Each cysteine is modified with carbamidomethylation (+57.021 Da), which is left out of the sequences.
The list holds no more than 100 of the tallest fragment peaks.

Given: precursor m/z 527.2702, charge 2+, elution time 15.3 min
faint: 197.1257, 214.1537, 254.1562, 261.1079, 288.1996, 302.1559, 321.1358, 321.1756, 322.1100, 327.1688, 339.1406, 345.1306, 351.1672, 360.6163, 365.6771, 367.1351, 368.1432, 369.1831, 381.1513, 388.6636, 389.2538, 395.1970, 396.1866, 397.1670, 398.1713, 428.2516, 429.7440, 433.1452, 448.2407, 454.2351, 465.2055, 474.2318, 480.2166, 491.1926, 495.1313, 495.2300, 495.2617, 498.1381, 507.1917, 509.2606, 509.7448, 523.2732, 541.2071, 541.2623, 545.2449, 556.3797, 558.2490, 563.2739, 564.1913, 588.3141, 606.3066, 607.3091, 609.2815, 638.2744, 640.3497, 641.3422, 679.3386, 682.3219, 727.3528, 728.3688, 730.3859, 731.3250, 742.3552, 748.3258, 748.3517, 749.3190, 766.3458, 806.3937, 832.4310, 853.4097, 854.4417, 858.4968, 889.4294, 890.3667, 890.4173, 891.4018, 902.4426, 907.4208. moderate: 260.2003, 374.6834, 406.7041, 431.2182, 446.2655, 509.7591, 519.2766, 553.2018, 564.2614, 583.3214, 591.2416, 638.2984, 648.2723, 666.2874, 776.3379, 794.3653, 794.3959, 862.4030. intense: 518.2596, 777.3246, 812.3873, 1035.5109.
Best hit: QLGDGHGEIK
P(correct): 0.99
Lower-ranked matches: none in contention
PTMs: none
Molecular formula: C44H72N14O16
Precursor mass error: +0.7 ppm
Explained intensity: 34%
Bonds covered: 6 of 9
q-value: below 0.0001
Observed mass: 1052.526 Da
Residues the ladder does not order: Q1-L2, G3-D4, G7-E8
Fragment matches: 214.1537 (a2); 260.2003 (y2); 369.1831 (y7-H2O++); 396.1866 (b4-H2O); 397.1670 (b4-NH3); 406.7041 (y8++); 428.2516 (y4-H2O); 446.2655 (y4); 454.2351 (y9-H2O++); 518.2596 (parent-H2O++); 583.3214 (y5); 640.3497 (y6); 648.2723 (b7-NH3); 776.3379 (b8-H2O); 777.3246 (b8-NH3); 794.3653 (b8); 794.3959 (y8-H2O); 812.3873 (y8); 889.4294 (b9-H2O); 890.4173 (b9-NH3); 907.4208 (b9)

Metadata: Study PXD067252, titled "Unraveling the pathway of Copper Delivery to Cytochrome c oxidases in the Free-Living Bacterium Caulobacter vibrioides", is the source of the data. The sample under study is from Caulobacter vibrioides NA1000. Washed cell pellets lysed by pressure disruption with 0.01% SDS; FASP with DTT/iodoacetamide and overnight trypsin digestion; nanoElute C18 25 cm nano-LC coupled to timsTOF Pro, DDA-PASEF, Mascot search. Proteins were proteolysed with trypsin. MS/MS acquired on timsTOF Pro.